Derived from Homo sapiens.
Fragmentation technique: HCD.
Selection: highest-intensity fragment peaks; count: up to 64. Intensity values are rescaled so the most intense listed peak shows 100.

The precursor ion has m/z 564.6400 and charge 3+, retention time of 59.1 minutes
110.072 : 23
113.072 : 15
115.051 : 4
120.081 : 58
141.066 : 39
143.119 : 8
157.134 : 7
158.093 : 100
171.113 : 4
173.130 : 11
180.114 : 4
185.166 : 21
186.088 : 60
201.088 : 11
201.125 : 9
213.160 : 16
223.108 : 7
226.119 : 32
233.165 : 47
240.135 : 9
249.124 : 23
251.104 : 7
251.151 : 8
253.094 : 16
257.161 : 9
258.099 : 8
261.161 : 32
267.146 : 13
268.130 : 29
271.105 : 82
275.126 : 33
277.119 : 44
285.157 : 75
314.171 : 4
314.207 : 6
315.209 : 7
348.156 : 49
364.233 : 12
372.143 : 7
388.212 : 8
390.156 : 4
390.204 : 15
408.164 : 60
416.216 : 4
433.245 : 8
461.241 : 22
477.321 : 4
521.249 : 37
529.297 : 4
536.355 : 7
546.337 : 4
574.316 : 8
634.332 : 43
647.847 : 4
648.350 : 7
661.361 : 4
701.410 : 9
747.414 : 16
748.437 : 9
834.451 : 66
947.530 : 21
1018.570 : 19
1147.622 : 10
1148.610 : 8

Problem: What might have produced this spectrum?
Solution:
1) NAVLFEAISLIIHHD (0.90)

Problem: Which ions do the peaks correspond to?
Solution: 158.093: a2+; 271.105: y2+; 285.157: b3+; 834.451: y7+; 186.088: b2+; 408.164: y3+; 120.081: imm(F); 348.156: internal FEA; 233.165: internal LF-CO; 277.119: internal FE; 634.332: y5+; 521.249: y4+; 275.126: internal HH; 261.161: internal LF; 268.130: b3-NH3+; 249.124: internal FE-CO; 110.072: imm(H); 461.241: internal LFEA; 947.530: y8+; 185.166: internal VL-CO; 1018.570: y9+; 213.160: internal VL; 253.094: y2-H2O+; 747.414: y6+; 390.204: internal LFE; 267.146: b3-H2O+; 364.233: internal IIH; 173.130: internal IS-CO; 201.088: internal EA; 1147.622: y10+; 201.125: internal IS; 257.161: a3+; 574.316: y10++; 143.119: internal AV-CO; 388.212: internal IHH; 251.151: internal IH; 314.207: internal ISL; 171.113: internal AV; 647.847: y11++; 314.171: internal EAI; 477.321: internal LIIH; 390.156: y3-H2O+

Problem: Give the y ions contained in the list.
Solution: y2, y3, y4, y5, y6, y7, y8, y9, y10 and y11.

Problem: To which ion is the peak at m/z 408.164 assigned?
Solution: m/z: 408.164 | Ion: y3+ | Description: the last 3 residues (HHD), charge 1+

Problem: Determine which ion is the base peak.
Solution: Assignment for m/z 158.093: a2+, i.e. the first 2 residues (NA), charge 1+, minus CO.

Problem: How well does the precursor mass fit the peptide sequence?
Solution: By calculation the m/z is 564.6420, which means an error of -3.6 ppm.